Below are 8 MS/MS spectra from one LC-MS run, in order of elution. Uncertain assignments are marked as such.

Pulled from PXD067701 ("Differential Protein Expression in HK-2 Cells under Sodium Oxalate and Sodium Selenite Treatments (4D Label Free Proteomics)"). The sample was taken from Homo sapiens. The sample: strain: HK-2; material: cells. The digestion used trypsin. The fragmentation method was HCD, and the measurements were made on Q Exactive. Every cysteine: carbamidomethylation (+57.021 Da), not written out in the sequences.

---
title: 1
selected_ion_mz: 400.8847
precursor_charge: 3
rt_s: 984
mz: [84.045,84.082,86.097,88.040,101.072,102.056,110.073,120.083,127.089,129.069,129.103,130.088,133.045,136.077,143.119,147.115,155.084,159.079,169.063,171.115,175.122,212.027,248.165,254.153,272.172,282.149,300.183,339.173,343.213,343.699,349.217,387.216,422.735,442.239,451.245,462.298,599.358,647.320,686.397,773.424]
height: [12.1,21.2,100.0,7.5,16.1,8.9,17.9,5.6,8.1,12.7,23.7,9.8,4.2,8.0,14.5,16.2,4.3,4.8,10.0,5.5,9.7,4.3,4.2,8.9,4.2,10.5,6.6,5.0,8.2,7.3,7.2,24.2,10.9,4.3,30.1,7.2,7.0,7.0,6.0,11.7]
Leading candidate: EGLGASSHITTK
Reliability: confident
Calculated monoisotopic mass: 1199.6146 Da
Error: +14.7 ppm
Matched intensity: 84%
Protein match: GDNF family receptor alpha-1 (GFRA1, P56159)
Neutral mass: 1199.632 Da
Annotation:
86.097,Imm-L/I
451.245,y9^2
387.216,y7^2
129.103,y1-H2O
84.082,Imm-K-NH3
110.073,Imm-H
147.115,y1
101.072,internal GA-CO
143.119,internal GL-CO
129.069,internal GA
84.045,Imm-E-H2O
773.424,y7
422.735,y8^2
282.149,b3-H2O
169.063,b2-H2O
130.088,y1-NH3
102.056,a1
343.699,y6^2
349.217,y3
462.298,y4
599.358,y5
300.183,y5^2
686.397,y6
171.115,internal GL
339.173,b4-H2O
159.079,a2
442.239,y9-H2O^2
248.165,y2

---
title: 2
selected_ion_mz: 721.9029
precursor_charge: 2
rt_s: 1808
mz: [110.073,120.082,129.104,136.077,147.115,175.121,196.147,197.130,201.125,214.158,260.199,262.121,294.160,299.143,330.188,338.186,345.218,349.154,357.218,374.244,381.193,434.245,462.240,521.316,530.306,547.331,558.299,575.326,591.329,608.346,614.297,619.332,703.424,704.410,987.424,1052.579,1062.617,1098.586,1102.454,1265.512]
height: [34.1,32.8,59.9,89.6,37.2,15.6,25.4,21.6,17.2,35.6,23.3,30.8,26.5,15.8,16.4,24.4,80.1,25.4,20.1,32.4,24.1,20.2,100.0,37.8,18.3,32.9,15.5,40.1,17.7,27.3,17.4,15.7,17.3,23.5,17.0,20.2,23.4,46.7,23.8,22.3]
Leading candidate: KDHPFGFVAVPTK
Reliability: probable
Calculated monoisotopic mass: 1441.7718 Da
Error: +13.5 ppm
Matched intensity: 30%
Protein match: SUMO-conjugating enzyme UBC9 (UBE2I, P63279)
Neutral mass: 1441.791 Da
Annotation:
345.218,y3
129.104,y1-H2O
1098.586,b10
147.115,y1
110.073,Imm-H
120.082,Imm-F
381.193,b3
1062.617,y10
591.329,y11-H2O^2
619.332,internal PFGFVA

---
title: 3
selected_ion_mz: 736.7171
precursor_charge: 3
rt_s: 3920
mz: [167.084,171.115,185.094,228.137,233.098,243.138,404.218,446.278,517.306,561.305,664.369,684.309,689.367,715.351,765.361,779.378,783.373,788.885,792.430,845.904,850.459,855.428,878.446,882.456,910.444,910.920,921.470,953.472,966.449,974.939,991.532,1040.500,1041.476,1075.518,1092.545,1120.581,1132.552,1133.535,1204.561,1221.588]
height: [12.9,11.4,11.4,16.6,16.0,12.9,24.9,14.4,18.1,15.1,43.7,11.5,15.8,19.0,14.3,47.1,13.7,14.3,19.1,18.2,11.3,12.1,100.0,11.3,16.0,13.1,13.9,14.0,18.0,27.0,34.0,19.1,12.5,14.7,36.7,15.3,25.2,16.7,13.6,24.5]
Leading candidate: IQAEQVDAVTLSGEDIYTAGK
Reliability: possible
Neutral mass: 2207.129 Da
Annotation:
1040.500,y10
953.472,y9
855.428,b8

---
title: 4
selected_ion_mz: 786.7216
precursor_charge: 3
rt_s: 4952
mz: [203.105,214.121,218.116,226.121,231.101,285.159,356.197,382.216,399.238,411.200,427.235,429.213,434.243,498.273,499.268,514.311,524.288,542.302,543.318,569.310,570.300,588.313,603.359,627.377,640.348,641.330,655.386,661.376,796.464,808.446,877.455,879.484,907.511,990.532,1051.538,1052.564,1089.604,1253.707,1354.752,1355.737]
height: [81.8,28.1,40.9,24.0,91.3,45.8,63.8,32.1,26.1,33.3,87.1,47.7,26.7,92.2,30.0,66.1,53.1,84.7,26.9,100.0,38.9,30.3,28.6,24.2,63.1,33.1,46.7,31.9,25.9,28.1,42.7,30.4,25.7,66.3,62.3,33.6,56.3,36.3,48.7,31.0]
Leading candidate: NSTEDIMSLSTQGDYINLQTK
Reliability: possible
Neutral mass: 2357.143 Da
Annotation:
1051.538,y9
879.484,y7

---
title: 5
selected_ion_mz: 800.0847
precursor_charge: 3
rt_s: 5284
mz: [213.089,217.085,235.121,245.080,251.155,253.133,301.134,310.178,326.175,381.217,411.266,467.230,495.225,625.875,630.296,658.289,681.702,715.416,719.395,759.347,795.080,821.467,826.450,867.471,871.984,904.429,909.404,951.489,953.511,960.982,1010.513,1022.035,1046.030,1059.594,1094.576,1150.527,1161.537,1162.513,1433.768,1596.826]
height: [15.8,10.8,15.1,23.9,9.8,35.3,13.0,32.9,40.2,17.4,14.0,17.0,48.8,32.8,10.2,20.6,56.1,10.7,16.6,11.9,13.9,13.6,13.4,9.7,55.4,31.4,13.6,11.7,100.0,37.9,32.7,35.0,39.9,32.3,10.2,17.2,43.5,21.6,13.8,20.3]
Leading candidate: DTPLEHHLYVVSYEAAGEIVR
Reliability: possible
Neutral mass: 2397.232 Da
Annotation:
904.429,b16-H2O^2
826.450,y8-H2O
217.085,b2
715.416,y7

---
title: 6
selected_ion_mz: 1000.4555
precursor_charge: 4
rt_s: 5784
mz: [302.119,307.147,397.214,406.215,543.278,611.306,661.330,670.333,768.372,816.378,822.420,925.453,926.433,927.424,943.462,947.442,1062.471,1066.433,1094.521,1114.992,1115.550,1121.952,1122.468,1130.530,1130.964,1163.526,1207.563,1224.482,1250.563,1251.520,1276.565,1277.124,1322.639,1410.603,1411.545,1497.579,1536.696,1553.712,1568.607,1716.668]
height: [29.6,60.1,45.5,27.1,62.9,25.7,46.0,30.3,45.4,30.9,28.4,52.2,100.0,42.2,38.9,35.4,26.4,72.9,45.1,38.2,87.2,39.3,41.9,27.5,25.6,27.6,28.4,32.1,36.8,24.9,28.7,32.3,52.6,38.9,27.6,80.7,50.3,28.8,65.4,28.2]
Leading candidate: QQFPFHSAPALDVDWQSNNTFASCSTDMCIHVCK
Reliability: probable
Calculated monoisotopic mass: 3997.7280 Da
Error: +16.2 ppm
Matched intensity: 70%
Protein match: F-box-like/WD repeat-containing protein TBL1XR1 (TBL1XR1, Q9BZK7)
Neutral mass: 3997.793 Da
Annotation:
926.433,b8-NH3
1497.579,y12
1066.433,y18^2
1568.607,y13
543.278,y4
307.147,y2
1322.639,b12-NH3
925.453,b16-H2O^2
1536.696,b14-NH3
661.330,b12-H2O^2
397.214,internal PALD
768.372,b14-H2O^2
1094.521,b10-NH3
1121.952,y19-NH3^2
943.462,b8
1250.563,y10
947.442,y7
816.378,y6
670.333,b12^2
302.119,internal DW
1553.712,b14
1207.563,b21-NH3^2
1163.526,y9
406.215,y3
1062.471,y8
611.306,internal PALDVD

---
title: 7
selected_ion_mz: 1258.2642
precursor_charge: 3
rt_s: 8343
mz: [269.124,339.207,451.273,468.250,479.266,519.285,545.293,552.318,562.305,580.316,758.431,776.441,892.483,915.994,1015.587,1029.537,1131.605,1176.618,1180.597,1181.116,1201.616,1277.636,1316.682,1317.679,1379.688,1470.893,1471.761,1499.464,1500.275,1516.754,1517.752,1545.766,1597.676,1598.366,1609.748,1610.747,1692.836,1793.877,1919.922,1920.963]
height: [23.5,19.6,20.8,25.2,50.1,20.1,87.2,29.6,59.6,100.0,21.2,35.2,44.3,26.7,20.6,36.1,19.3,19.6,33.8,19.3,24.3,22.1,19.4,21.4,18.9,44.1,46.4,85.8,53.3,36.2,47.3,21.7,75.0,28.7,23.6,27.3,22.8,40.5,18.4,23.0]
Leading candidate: GGGPPLTPVPEFCTNDVDFYCATTFHSFLPLCR
Reliability: probable
Calculated monoisotopic mass: 3771.7160 Da
Error: +14.5 ppm
Matched intensity: 45%
Protein match: Beta-1,3-glucosyltransferase (B3GLCT, Q6Y288)
Neutral mass: 3771.771 Da
Annotation:
580.316,b7
545.293,y4
562.305,b7-H2O
479.266,b6
892.483,y7
1029.537,y8
776.441,b9
552.318,a7
1610.747,y13 13C
1609.748,y13
269.124,b4
1277.636,y10
758.431,b9-H2O
451.273,a6
1176.618,y9
1131.605,b12-H2O
1919.922,y15

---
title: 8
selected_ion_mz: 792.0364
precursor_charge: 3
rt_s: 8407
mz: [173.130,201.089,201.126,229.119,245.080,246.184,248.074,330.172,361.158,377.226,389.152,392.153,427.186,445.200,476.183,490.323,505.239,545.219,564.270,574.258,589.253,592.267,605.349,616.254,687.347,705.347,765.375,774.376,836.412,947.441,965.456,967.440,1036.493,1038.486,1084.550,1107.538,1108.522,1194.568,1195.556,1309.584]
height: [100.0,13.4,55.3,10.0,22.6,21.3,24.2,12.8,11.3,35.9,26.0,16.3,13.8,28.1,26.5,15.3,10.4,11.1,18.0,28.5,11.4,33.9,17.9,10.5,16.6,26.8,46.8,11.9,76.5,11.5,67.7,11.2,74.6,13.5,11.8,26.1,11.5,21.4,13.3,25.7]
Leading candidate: SIEDFISCLDSAAEACDIMVK
Reliability: confident
Calculated monoisotopic mass: 2373.0538 Da
Error: +14.1 ppm
Matched intensity: 86%
Protein match: E3 UFM1-protein ligase 1 (UFL1, O94874)
Neutral mass: 2373.087 Da
Annotation:
173.130,a2
836.412,y7
1036.493,y9
965.456,y8
201.126,b2
765.375,y6
377.226,y3
592.267,b5
574.258,b5-H2O
445.200,b4
705.347,b6
1107.538,y10
389.152,internal CLD
1309.584,y12
248.074,internal SC
245.080,internal ED
1194.568,y11
246.184,y2
564.270,a5
605.349,y5
687.347,b6-H2O
392.153,internal EDF
427.186,b4-H2O
201.089,internal AE
330.172,b3
774.376,b7-H2O
947.441,y8-H2O
361.158,internal ISC
505.239,internal IEDF